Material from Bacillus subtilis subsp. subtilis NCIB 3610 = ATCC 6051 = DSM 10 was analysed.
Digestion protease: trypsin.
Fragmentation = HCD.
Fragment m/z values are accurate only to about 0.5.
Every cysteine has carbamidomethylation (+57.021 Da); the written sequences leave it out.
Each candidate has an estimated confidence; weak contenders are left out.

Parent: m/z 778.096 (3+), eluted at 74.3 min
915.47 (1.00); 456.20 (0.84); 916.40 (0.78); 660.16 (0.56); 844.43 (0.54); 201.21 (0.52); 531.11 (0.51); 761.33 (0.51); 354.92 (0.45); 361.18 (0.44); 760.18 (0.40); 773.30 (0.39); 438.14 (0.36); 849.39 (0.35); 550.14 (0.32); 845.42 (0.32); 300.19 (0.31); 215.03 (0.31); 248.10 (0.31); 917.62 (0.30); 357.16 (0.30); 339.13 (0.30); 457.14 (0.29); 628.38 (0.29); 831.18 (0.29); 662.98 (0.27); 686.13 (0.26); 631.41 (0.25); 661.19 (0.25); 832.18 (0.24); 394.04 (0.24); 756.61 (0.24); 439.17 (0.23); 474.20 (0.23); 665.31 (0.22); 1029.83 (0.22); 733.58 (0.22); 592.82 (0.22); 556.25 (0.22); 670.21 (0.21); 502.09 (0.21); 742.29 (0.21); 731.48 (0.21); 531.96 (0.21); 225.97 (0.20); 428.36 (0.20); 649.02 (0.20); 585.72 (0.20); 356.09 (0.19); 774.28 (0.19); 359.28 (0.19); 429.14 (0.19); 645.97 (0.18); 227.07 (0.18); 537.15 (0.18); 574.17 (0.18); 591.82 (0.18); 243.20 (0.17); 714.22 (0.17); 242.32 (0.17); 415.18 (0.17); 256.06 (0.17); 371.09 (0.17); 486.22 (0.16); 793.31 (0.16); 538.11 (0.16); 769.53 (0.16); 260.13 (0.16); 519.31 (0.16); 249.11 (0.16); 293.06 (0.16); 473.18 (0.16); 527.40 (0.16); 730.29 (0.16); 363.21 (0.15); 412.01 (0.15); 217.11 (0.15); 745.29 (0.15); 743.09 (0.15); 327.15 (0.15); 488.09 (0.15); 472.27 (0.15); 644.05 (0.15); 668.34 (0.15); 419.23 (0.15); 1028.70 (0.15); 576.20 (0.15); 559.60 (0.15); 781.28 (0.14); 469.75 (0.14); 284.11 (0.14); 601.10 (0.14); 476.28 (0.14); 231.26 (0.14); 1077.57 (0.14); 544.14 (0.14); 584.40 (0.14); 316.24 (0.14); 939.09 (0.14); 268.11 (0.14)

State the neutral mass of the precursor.
Neutral mass: 2331.266 Da; formula: (m/z − 1.00728) × 3.

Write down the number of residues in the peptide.
It contains 22 residues.

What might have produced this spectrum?
SIVGVYETPQETIAAIEGLLTK, 99%

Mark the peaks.
248.10 -> y2 | 300.19 -> b3 | 339.13 -> b4-H2O | 357.16 -> b4 | 361.18 -> y3 | 456.20 -> b5 | 457.14 -> b5 13C | 474.20 -> y4 | 531.11 -> y5 | 531.96 -> y5 13C | 660.16 -> y6 | 661.19 -> y6 13C | 730.29 -> b7-H2O | 742.29 -> y14++ | 773.30 -> y7 | 774.28 -> y7 13C | 844.43 -> y8 | 845.42 -> y8 13C | 849.39 -> b8 | 915.47 -> y9 | 939.09 -> y17++ | 1028.70 -> y10

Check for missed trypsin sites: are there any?
No site was missed.

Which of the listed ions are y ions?
y2, y3, y4, y5, y6, y7, y8, y9, y10, y14 and y17.

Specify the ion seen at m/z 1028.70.
The peak at m/z 1028.70 is y10: the last 10 residues (IAAIEGLLTK), charge 1+.

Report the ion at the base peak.
The ion y9 accounts for m/z 915.47: the last 9 residues (AAIEGLLTK), charge 1+.